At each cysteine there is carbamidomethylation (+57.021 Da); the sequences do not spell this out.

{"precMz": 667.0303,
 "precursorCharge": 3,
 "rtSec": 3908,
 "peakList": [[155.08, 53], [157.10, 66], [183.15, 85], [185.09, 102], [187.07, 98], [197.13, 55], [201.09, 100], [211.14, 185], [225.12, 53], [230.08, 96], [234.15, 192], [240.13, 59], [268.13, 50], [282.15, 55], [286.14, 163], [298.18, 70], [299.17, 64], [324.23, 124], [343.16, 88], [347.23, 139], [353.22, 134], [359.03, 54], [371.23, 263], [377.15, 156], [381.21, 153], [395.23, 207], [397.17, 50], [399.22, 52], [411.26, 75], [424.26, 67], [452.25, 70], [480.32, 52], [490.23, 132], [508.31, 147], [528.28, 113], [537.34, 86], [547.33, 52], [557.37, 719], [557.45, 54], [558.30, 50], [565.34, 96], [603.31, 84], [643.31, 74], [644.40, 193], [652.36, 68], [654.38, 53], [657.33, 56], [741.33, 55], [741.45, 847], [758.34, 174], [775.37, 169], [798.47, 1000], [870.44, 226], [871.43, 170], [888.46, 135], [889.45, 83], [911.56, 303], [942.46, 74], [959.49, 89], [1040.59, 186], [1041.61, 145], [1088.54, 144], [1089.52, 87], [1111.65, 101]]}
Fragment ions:
mz,ion
234.15,y2
347.23,y3
557.37,y5
644.40,y6
741.45,y7
371.23,y7^2
798.47,y8
911.56,y9
1040.59,y10
1111.65,y11
187.07,b2
286.14,b3
399.22,b4
775.37,b7
888.46,b8
959.49,b9
1088.54,b10
268.13,b3-H2O
381.21,b4-H2O
528.28,b5-H2O
643.31,b6-H2O
758.34,b7-NH3
870.44,b8-H2O
871.43,b8-NH3
942.46,b9-NH3
155.08,internal GP
157.10,internal GV
183.15,internal PL-CO
185.09,internal PS
201.09,internal AE
211.14,internal PL
230.08,internal DN
282.15,internal PSP
298.18,internal SPL
299.17,internal NLA
324.23,internal PLI
343.16,internal DNL
377.15,internal FDN
395.23,internal PSPL
411.26,internal SPLI
490.23,internal LFDN
508.31,internal PSPLI
Potential peptides:
1. EGVLFDNLAELGPSPLISK 99%
Formula: C91H147N21O29
Calculated mass: 1998.0674 Da
Bonds covered: 13 of 18
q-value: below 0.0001
Protein match: AB hydrolase-1 domain-containing protein (FUG_LOCUS103955, A0A2H3FI18)
Measured neutral mass: 1998.069 Da

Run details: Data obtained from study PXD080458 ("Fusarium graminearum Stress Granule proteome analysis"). Sample species: Fusarium graminearum. Conditions of this sample: extract: stress granule-enriched fraction. The protease used was trypsin. The mass spectrometer was Q Exactive.